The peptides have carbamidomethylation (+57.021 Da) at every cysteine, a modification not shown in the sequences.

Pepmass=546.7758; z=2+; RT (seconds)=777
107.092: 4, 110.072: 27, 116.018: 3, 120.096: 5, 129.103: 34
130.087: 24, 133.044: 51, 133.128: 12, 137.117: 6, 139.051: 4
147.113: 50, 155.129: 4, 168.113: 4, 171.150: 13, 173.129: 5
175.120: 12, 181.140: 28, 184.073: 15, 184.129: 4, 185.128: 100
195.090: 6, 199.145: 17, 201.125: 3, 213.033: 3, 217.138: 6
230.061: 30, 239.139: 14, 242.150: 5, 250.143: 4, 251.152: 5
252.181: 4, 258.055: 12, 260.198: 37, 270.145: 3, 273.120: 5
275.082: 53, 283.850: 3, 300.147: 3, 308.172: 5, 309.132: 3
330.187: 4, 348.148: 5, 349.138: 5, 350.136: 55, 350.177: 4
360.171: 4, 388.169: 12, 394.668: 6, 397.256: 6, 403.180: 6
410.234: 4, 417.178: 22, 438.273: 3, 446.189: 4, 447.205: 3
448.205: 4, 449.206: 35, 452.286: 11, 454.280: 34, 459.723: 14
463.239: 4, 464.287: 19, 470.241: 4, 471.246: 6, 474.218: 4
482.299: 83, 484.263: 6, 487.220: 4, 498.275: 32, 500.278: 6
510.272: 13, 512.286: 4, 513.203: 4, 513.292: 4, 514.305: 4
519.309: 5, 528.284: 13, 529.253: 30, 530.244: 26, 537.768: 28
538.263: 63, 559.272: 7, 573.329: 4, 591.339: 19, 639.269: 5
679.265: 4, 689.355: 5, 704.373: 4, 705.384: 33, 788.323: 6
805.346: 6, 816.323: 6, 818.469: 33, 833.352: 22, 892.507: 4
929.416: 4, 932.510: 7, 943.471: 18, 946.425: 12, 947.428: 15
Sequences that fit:
  CNLNHGHLK (confidence 99%)
Modified residues: only the fixed ones | Molecular formula: C45H73N17O13S | Error: +7.0 ppm | Explained intensity: 43% | Protein match: Perforin-1 (PRF1, P14222) | Position in protein: 510-518 | Taxon: Homo sapiens | Neutral mass: 1091.537 Da
Fragment ions: Imm-H at 110.072; y1-H2O at 129.103; y1-NH3 at 130.087; a1 at 133.044; y1 at 147.113; b2-NH3 at 258.055; y2 at 260.198; b2 at 275.082; int. GHL at 308.172; int. NHG at 309.132; a3 at 360.171; b3 at 388.169; y3 at 397.256; b7(2+) at 417.178; int. NHGH at 446.189; y4 at 454.280; precursor-H2O(2+) at 537.768; precursor-NH3(2+) at 538.263; y5 at 591.339; b5 at 639.269; b6-NH3 at 679.265; y6 at 705.384; b7-NH3 at 816.323; y7 at 818.469; b7 at 833.352; b8-NH3 at 929.416; y8 at 932.510; b8 at 946.425

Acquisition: Taxon: Homo sapiens. Sample conditions: extract: whole proteome; method: triplex SILAC (light/medium/heavy), basic reversed-phase fractionation, Q Exactive; silac mix: light DMSO, medium lenalidomide 1 uM, heavy lenalidomide 10 uM; fraction: 15. Enzyme: trypsin. Fragmentation used: HCD.